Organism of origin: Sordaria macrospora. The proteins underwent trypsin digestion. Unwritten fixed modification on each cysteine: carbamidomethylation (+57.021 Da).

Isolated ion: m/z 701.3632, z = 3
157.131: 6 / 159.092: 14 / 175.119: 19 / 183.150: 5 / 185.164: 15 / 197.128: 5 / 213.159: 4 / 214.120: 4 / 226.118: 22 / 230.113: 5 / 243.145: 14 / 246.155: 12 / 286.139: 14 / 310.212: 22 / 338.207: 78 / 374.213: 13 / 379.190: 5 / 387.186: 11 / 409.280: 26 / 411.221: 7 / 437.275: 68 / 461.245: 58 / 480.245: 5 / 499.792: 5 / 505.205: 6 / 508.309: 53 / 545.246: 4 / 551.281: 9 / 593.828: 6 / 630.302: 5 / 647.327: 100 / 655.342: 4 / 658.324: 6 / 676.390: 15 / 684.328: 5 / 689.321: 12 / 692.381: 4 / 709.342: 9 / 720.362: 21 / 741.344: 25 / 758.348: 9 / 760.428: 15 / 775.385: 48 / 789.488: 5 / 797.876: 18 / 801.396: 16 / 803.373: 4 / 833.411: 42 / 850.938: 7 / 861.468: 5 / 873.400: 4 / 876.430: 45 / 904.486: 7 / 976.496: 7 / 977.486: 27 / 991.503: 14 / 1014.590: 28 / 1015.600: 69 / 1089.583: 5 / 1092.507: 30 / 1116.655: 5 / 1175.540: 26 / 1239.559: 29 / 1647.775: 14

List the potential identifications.
(-17.03)-QLIVAINKM(+15.99)DTTQWSQAR 99%

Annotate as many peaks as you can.
immonium W 159.092
y(1) 175.119
internal IV-CO 185.164
a(2) 197.128
internal IV 213.159
internal TQ 230.113
internal NK 243.145
y(2) 246.155
a(3) 310.212
b(3) 338.207
y(3) 374.213
y(6)-H2O^2 379.190
a(4) 409.280
b(4) 437.275
y(4) 461.245
y(8)-H2O^2 480.245
internal NKM(+15.99)D 505.205
b(5) 508.309
y(5)-NH3 630.302
y(5) 647.327
b(12)-H2O^2 655.342
y(11)^2 684.328
y(12)-CH4SO^2 709.342
y(12)^2 741.344
y(6)-NH3 758.348
y(6) 775.385
y(13)^2 797.876
y(14)^2 833.411
y(7) 876.430
y(8) 977.486
y(9) 1092.507
y(10)-CH4SO 1175.540
y(10) 1239.559
y(14)-H2O 1647.775

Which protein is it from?
Elongation factor 1-alpha (TEF, Q09069), residues 148 to 165.

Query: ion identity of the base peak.
The peak at m/z 647.327 belongs to y(5), i.e. the last 5 residues (WSQAR), charge 1+.